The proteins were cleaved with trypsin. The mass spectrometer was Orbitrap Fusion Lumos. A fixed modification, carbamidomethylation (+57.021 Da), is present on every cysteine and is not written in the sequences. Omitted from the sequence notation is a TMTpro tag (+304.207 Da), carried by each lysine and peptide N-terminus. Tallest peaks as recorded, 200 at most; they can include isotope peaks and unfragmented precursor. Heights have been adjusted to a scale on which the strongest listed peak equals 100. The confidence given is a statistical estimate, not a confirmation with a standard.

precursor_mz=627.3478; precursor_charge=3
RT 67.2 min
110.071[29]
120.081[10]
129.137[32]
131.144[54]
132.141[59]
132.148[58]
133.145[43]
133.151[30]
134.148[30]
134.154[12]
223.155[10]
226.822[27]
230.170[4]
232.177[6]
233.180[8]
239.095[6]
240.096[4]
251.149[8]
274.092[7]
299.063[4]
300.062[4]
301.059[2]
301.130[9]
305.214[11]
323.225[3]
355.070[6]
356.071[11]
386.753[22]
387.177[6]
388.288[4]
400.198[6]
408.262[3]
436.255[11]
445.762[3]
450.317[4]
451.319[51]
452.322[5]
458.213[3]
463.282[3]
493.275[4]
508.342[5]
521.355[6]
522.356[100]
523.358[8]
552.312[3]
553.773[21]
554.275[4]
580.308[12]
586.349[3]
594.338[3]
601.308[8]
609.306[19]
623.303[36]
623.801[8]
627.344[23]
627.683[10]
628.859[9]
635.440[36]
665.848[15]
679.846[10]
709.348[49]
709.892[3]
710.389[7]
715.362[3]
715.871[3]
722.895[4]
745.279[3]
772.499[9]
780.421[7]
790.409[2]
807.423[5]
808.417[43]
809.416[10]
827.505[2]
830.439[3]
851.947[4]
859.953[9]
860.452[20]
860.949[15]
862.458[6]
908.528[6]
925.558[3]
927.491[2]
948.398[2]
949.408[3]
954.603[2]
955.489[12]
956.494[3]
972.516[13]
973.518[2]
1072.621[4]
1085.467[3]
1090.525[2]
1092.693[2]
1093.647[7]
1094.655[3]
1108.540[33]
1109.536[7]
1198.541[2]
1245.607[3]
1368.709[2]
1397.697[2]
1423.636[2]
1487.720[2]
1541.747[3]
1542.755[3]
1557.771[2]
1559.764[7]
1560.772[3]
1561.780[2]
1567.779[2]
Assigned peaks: 522.36: y2+, 132.14: tag reporter, 132.15: tag reporter, 131.14: tag reporter, 451.32: y1+, 709.35: b4+, 808.42: b5+, 133.15: tag reporter, 635.44: y3+, 623.30: b8++, 1108.54: b7+, 129.14: tag reporter, 134.15: tag reporter, 133.15: tag reporter, 110.07: Imm-H, 386.75: y4++, 580.31: b3+, 134.15: tag reporter, 955.49: b6+, 305.21: whole tag, 436.26: b1+, 120.08: Imm-F, 679.85: b9++, 223.16: int HL-CO, 809.42: b5+ M+1, 301.13: int FH[+15.9949], 772.50: y4+, 523.36: y2+ M+1, 251.15: int HL, 623.80: b8++ M+1, 1109.54: b7+ M+1, 780.42: a5+, 908.53: y5-NH3+, 400.20: int VFH[+15.9949], 452.32: y1+ M+1, 493.28: b2+, 722.90: y10++, 1072.62: y6+, 463.28: y5++, 715.36: b10++, 1245.61: b8+, 408.26: a1+, 956.49: b6+ M+1, 925.56: y5+, 552.31: a3+, 586.35: y7++, 790.41: b5-H2O+, 927.49: a6+, 1090.53: b7-H2O+
Peptide call: MGSEVFH[+15.9949]HLAK
Certainty: probable
Modifications: oxidation on H7; Chemical formula: C72[13C]14H136N18[15N]4O22S; Calculated mass: 1879.0271 Da; Share of listed intensity explained: 71%; Cleavages seen: 10 of 10; Measured neutral mass: 1879.022 Da